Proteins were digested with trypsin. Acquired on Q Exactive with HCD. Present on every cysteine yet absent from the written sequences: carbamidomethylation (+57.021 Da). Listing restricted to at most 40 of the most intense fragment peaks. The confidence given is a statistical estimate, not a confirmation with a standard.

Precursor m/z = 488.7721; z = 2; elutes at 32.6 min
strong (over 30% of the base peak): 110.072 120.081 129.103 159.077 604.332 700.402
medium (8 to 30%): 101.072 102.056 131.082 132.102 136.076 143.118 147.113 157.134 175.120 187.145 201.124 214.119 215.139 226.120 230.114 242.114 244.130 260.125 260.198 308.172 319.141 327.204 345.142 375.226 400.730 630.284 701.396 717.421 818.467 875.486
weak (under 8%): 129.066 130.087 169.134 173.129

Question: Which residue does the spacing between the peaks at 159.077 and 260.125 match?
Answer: A difference of 101.048 is observed; it matches threonine (T), residue mass 101.048.

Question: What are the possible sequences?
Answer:
1. TGTLTQDKI - almost certain, 99%

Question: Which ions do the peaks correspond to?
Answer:
mz,ion
101.072,imm Q
131.082,a2
132.102,y1
159.077,b2
242.114,b3-H2O
260.125,b3
260.198,y2
345.142,internal TQD
375.226,y3
400.730,y7-H2O^2
604.332,y5
717.421,y6
818.467,y7
875.486,y8

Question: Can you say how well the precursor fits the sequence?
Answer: The theoretical value, m/z 488.7691, yields a relative error of +6.1 ppm.

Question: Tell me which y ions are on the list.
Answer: y1, y2, y3, y5, y6, y7 and y8.

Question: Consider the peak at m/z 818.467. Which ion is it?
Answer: m/z 818.467 = y7; the last 7 residues (TLTQDKI), charge 1+.

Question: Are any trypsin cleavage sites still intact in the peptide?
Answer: Missed after K8; count 1.